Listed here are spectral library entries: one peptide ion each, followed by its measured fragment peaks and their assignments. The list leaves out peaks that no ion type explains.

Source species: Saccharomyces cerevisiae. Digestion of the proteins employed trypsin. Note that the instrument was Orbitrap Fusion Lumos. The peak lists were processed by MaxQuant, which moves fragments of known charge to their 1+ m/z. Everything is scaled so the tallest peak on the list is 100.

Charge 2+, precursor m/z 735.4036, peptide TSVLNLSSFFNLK
185.16	11	int VL-CO
189.09	25	b2
200.14	12	int LN-CO
213.16	13	int VL
228.13	14	int LN
260.20	10	y2
270.14	89	b3-H2O
288.16	30	b3
327.20	10	int VLN
374.24	16	y3
498.26	14	b5-NH3
521.31	21	y4
668.38	11	y5
755.41	33	y6
842.44	100	y7
955.53	74	y8
1052.54	11	y9-NH3
1069.57	96	y9
1165.62	10	y10-NH3
1182.65	85	y10
1281.72	11	y11
P(correct): 0.99

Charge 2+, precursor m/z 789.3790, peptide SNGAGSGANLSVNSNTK
202.08	23	b2
259.10	62	b3
563.28	58	y5
749.38	67	y7
976.50	71	y9
1104.57	95	y11
1191.60	40	y12
1248.62	100	y13
P(correct): 0.99

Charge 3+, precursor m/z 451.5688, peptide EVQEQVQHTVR
201.12	76	a2
211.11	29	b2-H2O
228.13	19	int VQ
240.10	16	int QE-H2O
247.65	17	y4-H2O²⁺
256.65	16	y4²⁺
258.11	26	int QE
274.19	24	y2
339.17	39	b3-H2O
375.24	45	y3
425.24	20	y7-H2O²⁺
498.77	24	y8²⁺
512.30	93	y4
553.79	46	y9-H2O²⁺
640.35	100	y5
739.43	30	y6
850.45	69	y7-NH3
867.48	29	y7
978.51	63	y8-H2O
1107.56	81	y9-NH3
P(correct): 0.98

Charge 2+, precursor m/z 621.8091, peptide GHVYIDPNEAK
195.09	100	b2
200.14	2	y2-H2O
212.10	5	int PN
218.15	9	y2
237.14	2	int HV
244.09	1	int NE
266.16	3	a3
276.15	4	b3-H2O
294.16	49	b3
329.18	4	y3-H2O
341.15	10	int PNE
347.19	4	y3
412.18	9	int PNEA
429.23	3	a4
444.21	1	y4-NH3
456.17	4	int DPNE
457.22	11	b4
461.24	3	y4
491.25	1	int VYID
540.28	5	y5-H2O
541.26	4	y5-NH3
542.31	1	a5
558.29	87	y5
570.30	4	b5
593.30	2	y10²⁺
656.29	3	y6-NH3
673.32	13	y6
685.33	18	b6
786.40	12	y7
896.43	5	b8
949.46	54	y8
1025.47	3	b9
1048.53	40	y9
1242.61	11	parent
P(correct): 0.99